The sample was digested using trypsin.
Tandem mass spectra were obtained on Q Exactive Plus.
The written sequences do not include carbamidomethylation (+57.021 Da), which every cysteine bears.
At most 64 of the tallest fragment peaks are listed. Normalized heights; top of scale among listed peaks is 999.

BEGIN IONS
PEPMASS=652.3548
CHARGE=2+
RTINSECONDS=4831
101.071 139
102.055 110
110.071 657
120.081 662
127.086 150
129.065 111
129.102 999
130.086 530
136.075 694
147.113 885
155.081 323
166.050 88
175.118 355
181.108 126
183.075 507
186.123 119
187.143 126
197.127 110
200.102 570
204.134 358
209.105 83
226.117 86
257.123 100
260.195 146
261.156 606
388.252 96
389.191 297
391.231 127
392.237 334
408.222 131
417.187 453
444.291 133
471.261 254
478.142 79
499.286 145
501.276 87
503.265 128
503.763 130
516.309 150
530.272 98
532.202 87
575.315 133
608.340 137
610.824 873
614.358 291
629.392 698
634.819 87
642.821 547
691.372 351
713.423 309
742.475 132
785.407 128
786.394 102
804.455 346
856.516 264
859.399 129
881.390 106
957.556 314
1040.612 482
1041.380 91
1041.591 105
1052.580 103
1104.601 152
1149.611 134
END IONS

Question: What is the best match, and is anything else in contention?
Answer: AQM(ox)TNILQQIK
Chance of being right: 99%
Alternatives: nothing close

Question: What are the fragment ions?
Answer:
| m/z | ion |
|---|---|
| 147.113 | y1 |
| 260.195 | y2 |
| 388.252 | y3 |
| 516.309 | y4 |
| 629.392 | y5 |
| 742.475 | y6 |
| 856.516 | y7 |
| 957.556 | y8 |
| 1104.601 | y9 |
| 200.102 | b2 |
| 129.102 | y1-H2O |
| 130.086 | y1-NH3 |
| 499.286 | y4-NH3 |
| 183.075 | b2-NH3 |
| 101.071 | Q immonium |

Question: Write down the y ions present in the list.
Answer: y1, y2, y3, y4, y5, y6, y7, y8 and y9.

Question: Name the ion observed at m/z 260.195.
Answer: Ion y2 is the peak at m/z 260.195: the last 2 residues (IK), charge 1+.

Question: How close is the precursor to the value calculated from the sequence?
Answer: Theoretical m/z 652.3556; mass error -1.2 ppm.